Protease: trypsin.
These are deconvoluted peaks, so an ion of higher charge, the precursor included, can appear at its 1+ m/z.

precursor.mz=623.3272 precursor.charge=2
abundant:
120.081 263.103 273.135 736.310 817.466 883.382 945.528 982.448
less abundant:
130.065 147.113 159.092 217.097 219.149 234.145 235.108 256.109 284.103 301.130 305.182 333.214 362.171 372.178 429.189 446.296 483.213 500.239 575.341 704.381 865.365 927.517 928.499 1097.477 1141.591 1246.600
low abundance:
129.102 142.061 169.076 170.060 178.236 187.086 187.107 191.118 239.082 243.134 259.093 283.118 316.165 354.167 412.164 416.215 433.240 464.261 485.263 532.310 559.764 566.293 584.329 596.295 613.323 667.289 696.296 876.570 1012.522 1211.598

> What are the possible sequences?
NWQLEEIVSK
Match probability: 0.99

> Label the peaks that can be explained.
129.10 (y1-18); 147.11 (y1); 159.09 (immonium W); 234.15 (y2); 273.14 (a2); 283.12 (b2-18); 284.10 (b2-17); 301.13 (b2); 333.21 (y3); 354.17 (internal LEE-18); 372.18 (internal LEE); 412.16 (b3-17); 429.19 (b3); 446.30 (y4); 464.26 (y8-18^2); 485.26 (internal LEEI); 500.24 (internal QLEE); 575.34 (y5); 704.38 (y6); 817.47 (y7); 927.52 (y8-18); 928.50 (y8-17); 945.53 (y8)

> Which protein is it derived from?
RING-type E3 ubiquitin transferase (LOC113492044, A0A7E5VA21, Trichoplusia ni), residues 65 to 74.

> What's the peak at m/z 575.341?
m/z 575.341 is y5: the last 5 residues (EIVSK), charge 1+.

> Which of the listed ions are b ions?
b2 and b3.

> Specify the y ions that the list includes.
y1, y2, y3, y4, y5, y6, y7 and y8.